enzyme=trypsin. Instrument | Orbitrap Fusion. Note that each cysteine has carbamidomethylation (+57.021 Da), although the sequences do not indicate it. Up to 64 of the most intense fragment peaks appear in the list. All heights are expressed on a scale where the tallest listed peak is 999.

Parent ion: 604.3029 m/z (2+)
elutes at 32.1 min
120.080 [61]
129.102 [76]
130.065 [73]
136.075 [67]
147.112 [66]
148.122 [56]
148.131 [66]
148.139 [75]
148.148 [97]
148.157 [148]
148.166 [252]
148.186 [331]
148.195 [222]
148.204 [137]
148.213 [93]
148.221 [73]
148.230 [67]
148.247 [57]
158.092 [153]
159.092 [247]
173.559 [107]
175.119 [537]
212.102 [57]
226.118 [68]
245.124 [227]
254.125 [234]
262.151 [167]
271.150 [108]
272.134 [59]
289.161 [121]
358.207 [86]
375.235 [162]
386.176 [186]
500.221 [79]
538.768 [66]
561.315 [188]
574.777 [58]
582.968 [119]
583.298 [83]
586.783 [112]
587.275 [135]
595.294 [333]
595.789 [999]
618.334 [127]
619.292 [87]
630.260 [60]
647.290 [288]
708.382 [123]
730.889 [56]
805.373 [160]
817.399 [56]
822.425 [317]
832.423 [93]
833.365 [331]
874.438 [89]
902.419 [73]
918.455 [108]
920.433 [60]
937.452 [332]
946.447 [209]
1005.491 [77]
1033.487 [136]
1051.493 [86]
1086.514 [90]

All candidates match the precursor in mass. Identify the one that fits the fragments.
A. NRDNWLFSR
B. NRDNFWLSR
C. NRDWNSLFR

Selected: B, NRDNFWLSR. Counting the matched b and y ions gives 10 for A, 14 for B and 6 for C.

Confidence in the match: 0.99
Fragment ions: imm(F) 120.080; y1-NH3 158.092; imm(W) 159.092; y1 175.119; y2-NH3 245.124; b2-NH3 254.125; y2 262.151; b2 271.150; int RD 272.134; y3-NH3 358.207; y3 375.235; b3 386.176; b4 500.221; y8-NH3^2 538.768; y4 561.315; parent-H2O^2 595.294; parent-NH3^2 595.789; a5 619.292; b5-NH3 630.260; b5 647.290; y5 708.382; a6 805.373; y6 822.425; b6 833.365; a7 918.455; y7-NH3 920.433; y7 937.452; b7 946.447; a8 1005.491; b8 1033.487